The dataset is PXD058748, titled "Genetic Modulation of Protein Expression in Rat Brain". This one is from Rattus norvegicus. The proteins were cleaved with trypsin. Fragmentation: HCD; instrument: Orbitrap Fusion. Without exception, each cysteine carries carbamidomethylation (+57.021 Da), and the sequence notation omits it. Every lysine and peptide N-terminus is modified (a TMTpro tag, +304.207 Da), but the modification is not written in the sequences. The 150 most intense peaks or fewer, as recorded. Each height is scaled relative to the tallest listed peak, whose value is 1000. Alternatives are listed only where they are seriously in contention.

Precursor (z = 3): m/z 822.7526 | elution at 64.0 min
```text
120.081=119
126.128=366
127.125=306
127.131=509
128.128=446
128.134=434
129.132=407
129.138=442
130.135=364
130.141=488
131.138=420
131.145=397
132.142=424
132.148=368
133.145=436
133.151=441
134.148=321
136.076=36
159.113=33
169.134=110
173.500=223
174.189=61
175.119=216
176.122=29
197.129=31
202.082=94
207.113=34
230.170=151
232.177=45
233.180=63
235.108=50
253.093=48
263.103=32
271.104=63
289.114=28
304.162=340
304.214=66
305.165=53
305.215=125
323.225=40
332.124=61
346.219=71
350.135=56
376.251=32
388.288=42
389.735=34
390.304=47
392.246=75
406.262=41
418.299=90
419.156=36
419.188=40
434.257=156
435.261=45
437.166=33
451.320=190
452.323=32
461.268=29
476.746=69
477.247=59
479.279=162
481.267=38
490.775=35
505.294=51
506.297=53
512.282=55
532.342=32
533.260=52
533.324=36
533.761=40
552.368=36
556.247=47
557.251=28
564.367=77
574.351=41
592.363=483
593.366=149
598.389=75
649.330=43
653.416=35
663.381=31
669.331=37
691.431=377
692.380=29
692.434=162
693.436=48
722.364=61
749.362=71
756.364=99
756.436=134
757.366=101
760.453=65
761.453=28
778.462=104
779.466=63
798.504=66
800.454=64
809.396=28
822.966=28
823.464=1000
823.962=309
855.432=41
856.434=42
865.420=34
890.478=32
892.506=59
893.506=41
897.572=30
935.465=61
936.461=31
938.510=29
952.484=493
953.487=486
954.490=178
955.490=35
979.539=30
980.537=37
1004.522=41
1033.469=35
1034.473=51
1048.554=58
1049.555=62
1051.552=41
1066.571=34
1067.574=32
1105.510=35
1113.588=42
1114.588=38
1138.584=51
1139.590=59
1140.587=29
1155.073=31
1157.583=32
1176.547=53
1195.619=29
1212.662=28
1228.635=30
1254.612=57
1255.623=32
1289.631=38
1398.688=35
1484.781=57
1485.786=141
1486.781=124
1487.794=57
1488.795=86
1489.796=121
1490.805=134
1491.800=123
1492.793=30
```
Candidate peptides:
- SSIVSNSSFDSVPVSLHDER [99%]
PTMs: only the fixed ones
Formula: C99[13C]7H169N27[15N]2O38
Calculated monoisotopic mass: 2465.2359 Da
Share of listed intensity explained: 69%
Cleavages seen: 18 of 19
From protein: Rap guanine nucleotide exchange factor 2 (Rapgef2, F1M386)
Location: 1151-1170
Organism: Rattus norvegicus
Measured neutral mass: 2465.236 Da
Order not fixed by the main ion series: F9-D10
Fragment annotation:
175.119,y1
304.162,y2
419.188,y3
556.247,y4
669.331,y5
756.364,y6
855.432,y7
952.484,y8
476.746,y8++
1051.552,y9
1138.584,y10
392.246,b1
479.279,b2
592.363,b3
691.431,b4
778.462,b5
892.506,b6
979.539,b7
1066.571,b8
935.465,y8-NH3
461.268,b2-H2O
574.351,b3-H2O
760.453,b5-H2O
1048.554,b8-H2O
1195.619,b9-H2O
564.367,a3
169.134,int VP-CO
197.129,int VP
202.082,int SN
207.113,int SF-CO
235.108,int SF
253.093,int HD
263.103,int FD
271.104,int SNS-H2O
289.114,int SNS
332.124,int SFD-H2O
350.135,int SFD
437.166,int SSFD
649.330,int PVSLHD
120.081,imm. F
305.215,intact tag
126.128,reporter
127.125,reporter
127.131,reporter
128.128,reporter
128.134,reporter
129.132,reporter
129.138,reporter
130.135,reporter
130.141,reporter
131.138,reporter
131.145,reporter
132.142,reporter
132.148,reporter
133.145,reporter
133.151,reporter
134.148,reporter
176.122,y1 isotope
305.165,y2 isotope
477.247,y8++ isotope
557.251,y4 isotope
593.366,b3 isotope
692.434,b4 isotope
693.436,b4 2nd isotope
761.453,b5-H2O isotope
779.466,b5 isotope
856.434,y7 isotope
893.506,b6 isotope
936.461,y8-NH3 isotope
953.487,y8 isotope
954.490,y8 2nd isotope
955.490,y8 3rd isotope
1049.555,b8-H2O isotope
1067.574,b8 isotope
1139.590,y10 isotope
1140.587,y10 2nd isotope
Further peaks fit a co-eluting peptide: INMCGLTTK/2 at m/z 823.47, with y1 451.320, b2 532.342, y2 552.368, y3 653.416, b3 663.381, y7 1114.588, y8 1228.635